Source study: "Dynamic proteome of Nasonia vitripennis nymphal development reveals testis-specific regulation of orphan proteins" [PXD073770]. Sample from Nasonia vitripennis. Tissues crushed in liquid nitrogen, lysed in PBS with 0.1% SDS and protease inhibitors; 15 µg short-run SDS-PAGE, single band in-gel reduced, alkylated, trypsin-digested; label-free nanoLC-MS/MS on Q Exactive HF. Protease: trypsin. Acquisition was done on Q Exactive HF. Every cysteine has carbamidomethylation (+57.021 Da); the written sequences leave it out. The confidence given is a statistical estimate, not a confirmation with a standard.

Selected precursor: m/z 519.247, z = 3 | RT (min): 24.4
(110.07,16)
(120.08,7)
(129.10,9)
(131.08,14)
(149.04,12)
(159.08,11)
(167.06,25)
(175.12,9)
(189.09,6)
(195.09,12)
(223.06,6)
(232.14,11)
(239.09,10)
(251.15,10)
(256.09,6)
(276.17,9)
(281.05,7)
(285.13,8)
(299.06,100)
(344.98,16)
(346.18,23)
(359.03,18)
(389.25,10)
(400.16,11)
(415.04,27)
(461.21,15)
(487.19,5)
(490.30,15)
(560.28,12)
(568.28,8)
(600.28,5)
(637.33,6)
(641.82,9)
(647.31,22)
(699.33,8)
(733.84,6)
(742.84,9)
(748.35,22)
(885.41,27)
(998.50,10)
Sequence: ASDFHLHTSVDNGR (very high)
Chemical formula: C65H98N22O23
Cleavages seen: 13 of 13
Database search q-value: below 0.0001
Protein match: Voltage-dependent anion-selective channel protein 3 (100120516, A0A7M7GKF6)
Residues: 175-188
Protein's organism: Nasonia vitripennis
Measured neutral mass: 1554.719 Da
Order not fixed by the main ion series: none
Fragment matches: 175.12 y1; 232.14 y2; 346.18 y3; 461.21 y4; 560.28 y5; 647.31 y6; 748.35 y7; 885.41 y8; 998.50 y9; 568.28 y10(2+); 641.82 y11(2+); 699.33 y12(2+); 742.84 y13(2+); 159.08 b2; 733.84 y13-H2O(2+); 256.09 b3-H2O; 131.08 a2; 189.09 int. TS; 251.15 int. HL; 285.13 int. FH; 400.16 int. DFH; 487.19 int. SDFH; 110.07 imm. H; 120.08 imm. F